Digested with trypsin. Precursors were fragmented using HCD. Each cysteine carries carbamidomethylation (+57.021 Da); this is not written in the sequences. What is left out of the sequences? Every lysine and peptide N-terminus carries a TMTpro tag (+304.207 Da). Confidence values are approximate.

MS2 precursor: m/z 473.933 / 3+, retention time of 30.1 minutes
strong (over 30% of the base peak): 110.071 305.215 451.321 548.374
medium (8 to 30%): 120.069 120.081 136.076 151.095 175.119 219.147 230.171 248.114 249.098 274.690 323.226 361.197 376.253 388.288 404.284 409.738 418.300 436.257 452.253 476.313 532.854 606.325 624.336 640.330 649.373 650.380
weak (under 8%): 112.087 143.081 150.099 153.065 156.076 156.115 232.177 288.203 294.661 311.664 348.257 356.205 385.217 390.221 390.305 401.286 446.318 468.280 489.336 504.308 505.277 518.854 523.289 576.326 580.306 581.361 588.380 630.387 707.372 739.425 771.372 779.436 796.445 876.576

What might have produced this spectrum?
MSTM(+15.99)TPK
Certainty: 0.95

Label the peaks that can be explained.
274.690 = y(2)^2, 305.215 = tag ion, 390.221 = y(4)-17^2, 436.257 = b(1), 451.321 = y(1), 505.277 = b(2)-18, 523.289 = b(2), 548.374 = y(2), 606.325 = b(3)-18, 624.336 = b(3), 707.372 = b(4)-64, 771.372 = b(4), 779.436 = y(4)-17

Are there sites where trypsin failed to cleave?
No missed sites.

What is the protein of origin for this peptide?
Transmembrane emp24 domain-containing protein 2 (TMED2, Q15363), residues 98 to 104.

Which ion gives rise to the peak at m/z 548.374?
Peak at m/z 548.374, assigned y(2): the last 2 residues (PK), charge 1+.

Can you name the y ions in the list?
y1 and y2.